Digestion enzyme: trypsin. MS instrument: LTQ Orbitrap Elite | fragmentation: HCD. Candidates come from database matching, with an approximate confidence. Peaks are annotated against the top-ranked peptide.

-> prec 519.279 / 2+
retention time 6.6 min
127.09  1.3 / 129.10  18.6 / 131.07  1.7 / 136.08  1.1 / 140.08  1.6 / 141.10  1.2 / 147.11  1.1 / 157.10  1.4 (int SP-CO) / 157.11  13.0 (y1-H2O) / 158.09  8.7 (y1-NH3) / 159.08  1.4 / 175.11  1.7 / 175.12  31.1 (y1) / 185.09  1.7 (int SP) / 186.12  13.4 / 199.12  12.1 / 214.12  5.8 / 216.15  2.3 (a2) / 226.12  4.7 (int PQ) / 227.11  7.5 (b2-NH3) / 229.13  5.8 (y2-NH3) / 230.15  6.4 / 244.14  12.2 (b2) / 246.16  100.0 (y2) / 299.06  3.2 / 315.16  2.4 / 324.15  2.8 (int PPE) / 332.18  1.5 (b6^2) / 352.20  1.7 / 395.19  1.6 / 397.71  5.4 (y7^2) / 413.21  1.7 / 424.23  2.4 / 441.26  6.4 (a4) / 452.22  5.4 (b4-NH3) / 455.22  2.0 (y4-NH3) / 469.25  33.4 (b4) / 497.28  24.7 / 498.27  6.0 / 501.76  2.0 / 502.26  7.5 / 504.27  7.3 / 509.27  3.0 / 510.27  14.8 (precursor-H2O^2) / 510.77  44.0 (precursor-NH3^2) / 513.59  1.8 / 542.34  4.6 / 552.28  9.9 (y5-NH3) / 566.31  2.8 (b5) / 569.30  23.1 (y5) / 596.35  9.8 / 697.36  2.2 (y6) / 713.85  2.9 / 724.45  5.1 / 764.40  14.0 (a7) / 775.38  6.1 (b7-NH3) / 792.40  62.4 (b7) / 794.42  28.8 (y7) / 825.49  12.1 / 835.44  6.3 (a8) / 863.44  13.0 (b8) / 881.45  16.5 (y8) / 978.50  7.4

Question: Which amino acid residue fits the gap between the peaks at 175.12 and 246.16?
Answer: Here the gap is 71.04, a match for alanine (A) with its residue mass of 71.04.

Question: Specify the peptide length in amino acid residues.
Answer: A total of 9 residues.

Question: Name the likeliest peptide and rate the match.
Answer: RSPQPPEAR
P(correct): 99%
Lower-ranked matches: none